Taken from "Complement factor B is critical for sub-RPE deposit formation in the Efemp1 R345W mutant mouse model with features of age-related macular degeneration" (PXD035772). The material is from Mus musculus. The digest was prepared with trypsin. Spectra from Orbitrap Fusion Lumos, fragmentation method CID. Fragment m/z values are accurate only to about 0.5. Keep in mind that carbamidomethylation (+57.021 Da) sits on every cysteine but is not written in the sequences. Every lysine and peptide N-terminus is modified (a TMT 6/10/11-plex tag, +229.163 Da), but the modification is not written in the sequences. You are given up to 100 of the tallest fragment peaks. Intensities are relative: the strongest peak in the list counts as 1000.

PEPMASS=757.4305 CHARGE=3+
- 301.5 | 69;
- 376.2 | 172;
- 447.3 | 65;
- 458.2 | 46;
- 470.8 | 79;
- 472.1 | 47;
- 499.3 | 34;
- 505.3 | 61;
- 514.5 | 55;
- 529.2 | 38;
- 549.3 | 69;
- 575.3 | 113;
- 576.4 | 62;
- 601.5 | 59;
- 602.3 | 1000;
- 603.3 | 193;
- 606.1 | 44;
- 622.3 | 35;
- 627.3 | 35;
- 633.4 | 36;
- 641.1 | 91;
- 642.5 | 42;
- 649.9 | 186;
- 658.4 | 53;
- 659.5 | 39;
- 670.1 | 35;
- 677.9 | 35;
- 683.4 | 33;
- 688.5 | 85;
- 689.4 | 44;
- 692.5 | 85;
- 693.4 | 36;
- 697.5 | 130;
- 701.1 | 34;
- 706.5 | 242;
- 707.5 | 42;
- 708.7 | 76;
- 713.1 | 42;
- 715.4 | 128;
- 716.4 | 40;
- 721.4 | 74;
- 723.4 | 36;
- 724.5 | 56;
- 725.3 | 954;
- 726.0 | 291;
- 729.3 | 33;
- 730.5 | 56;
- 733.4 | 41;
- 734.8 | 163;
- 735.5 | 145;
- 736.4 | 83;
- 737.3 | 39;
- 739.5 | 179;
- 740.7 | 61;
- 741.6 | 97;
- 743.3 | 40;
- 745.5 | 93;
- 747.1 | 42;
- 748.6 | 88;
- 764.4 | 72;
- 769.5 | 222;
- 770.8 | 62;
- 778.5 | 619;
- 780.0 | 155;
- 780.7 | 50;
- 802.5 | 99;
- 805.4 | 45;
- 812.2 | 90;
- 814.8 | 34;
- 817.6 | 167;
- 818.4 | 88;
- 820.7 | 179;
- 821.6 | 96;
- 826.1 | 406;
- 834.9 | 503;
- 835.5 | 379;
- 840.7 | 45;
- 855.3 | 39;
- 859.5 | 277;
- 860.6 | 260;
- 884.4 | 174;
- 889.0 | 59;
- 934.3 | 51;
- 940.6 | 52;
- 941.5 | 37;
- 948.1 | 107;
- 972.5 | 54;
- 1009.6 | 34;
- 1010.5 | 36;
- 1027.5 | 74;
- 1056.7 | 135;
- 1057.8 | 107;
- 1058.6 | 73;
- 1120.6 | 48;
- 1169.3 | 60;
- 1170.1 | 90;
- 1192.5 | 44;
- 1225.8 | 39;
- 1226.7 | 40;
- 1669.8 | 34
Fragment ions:
376.2 y(1) +K
505.3 y(2) +E
602.3 y(3) +P
715.4 y(4) +L
802.5 y(5) +S
859.5 y(6) +G
972.5 y(7) +L
622.3 y(10)^2 +PSS
730.5 y(12)^2 +ES
499.3 b(2) +RL
683.4 b(4) +PS
940.6 b(6) +QE
1027.5 b(7) +S
649.9 b(10)^2 +PSS
706.5 b(11)^2 +L
734.8 b(12)^2 +G
778.5 b(13)^2 +S
834.9 b(14)^2 +L
948.1 b(16)^2 +PE
1009.6 b(7)-H2O
1010.5 b(7)-NH3
641.1 b(10)-H2O^2
726.0 b(12)-H2O^2
769.5 b(13)-H2O^2
826.1 b(14)-H2O^2
697.5 b(11)-H2O^2 or y(4)-H2O
603.3 y(3) iso1
716.4 y(4) iso1
941.5 b(6) iso1
Putative peptide: RLPSQESPSSLGSLPEK (confident)
Calculated monoisotopic mass: 2269.2684 Da
Species: Mus musculus